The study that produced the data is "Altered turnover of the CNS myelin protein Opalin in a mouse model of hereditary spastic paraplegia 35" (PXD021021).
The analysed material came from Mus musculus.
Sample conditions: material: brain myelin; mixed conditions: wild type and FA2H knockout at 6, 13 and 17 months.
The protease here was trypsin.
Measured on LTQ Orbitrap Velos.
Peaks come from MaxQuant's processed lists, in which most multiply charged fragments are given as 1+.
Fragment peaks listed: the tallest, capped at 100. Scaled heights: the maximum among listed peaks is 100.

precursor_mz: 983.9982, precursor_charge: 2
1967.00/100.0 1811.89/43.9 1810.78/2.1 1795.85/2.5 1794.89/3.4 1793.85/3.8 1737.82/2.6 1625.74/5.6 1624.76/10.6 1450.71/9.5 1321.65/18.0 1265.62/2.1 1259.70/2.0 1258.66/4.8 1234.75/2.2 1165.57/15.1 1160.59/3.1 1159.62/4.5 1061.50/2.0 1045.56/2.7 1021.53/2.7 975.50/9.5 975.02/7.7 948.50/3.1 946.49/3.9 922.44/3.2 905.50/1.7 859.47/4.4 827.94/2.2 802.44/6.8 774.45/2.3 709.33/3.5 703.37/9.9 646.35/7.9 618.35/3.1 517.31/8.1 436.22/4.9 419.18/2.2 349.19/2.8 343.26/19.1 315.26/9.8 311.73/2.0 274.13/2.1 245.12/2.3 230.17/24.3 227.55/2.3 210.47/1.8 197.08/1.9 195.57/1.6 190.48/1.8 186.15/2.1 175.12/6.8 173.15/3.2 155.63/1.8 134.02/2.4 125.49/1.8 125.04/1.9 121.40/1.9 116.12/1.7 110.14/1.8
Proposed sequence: [+229.1629]-LC[+71.0371]EGVGSVNVC[+71.0371]VSSSR
Est. probability: 99%
Theoretical neutral mass: 1965.9815 Da | Precursor mass error: +0.2 ppm | Explained intensity: 73% | Bonds covered: 13 of 15
Interpreted peaks:
- y1, 175.12
- cleaved tag, 230.17
- y2-NH3, 245.12
- a1, 315.26
- b1, 343.26
- y3, 349.19
- y4-NH3, 419.18
- y4, 436.22
- b2, 517.31
- a3, 618.35
- b3, 646.35
- b4, 703.37
- y6, 709.33
- a5, 774.45
- b5, 802.44
- b6, 859.47
- y8, 922.44
- b7, 946.49
- p-H2O++, 975.02
- p-NH3++, 975.50
- y9, 1021.53
- b8, 1045.56
- b9, 1159.62
- y11, 1165.57
- b10, 1258.66
- y13, 1321.65
- y14, 1450.71
- y15, 1624.76
- p, 1967.00